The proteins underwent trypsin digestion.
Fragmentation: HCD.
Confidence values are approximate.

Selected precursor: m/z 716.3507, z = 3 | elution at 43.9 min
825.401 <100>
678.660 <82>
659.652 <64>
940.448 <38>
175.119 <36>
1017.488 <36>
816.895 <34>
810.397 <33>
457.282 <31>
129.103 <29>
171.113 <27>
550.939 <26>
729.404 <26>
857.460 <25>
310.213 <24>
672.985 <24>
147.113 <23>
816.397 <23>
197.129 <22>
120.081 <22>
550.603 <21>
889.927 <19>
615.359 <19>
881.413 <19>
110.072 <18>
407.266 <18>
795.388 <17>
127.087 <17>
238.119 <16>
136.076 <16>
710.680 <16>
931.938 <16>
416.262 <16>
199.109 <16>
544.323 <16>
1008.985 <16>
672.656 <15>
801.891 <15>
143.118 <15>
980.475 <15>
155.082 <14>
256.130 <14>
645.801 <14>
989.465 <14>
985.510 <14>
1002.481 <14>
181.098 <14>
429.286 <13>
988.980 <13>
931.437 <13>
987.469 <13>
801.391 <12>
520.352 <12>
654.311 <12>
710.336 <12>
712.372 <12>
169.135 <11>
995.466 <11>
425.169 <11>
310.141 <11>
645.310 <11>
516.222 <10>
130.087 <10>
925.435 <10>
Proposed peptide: IGPTEPSELSIQQNAQGLAR with a calcium ion in place of two protons (+37.947 Da) (unlocalised) (90%)
Precursor neutral mass: 2146.030 Da
Peak annotations: 127.09 -> int. GP-CO, 143.12 -> a2, 155.08 -> int. GP, 171.11 -> b2, 175.12 -> y1, 181.10 -> int. PT-H2O, 199.11 -> int. PT, 238.12 -> int. GPT-H2O, 256.13 -> int. GPT, 416.26 -> y4, 544.32 -> y5, 615.36 -> y6, 659.65 -> y18³⁺, 678.66 -> y19³⁺, 710.68 -> precursor-NH3³⁺, 712.37 -> y7-NH3, 729.40 -> y7, 816.40 -> y15-H2O²⁺, 816.90 -> y15-NH3²⁺, 825.40 -> y15²⁺, 857.46 -> y8, 881.41 -> y16-NH3²⁺, 889.93 -> y16²⁺, 931.44 -> y17-H2O²⁺, 931.94 -> y17-NH3²⁺, 940.45 -> y17²⁺, 985.51 -> y9, 988.98 -> y18²⁺, 1008.99 -> y19-NH3²⁺, 1017.49 -> y19²⁺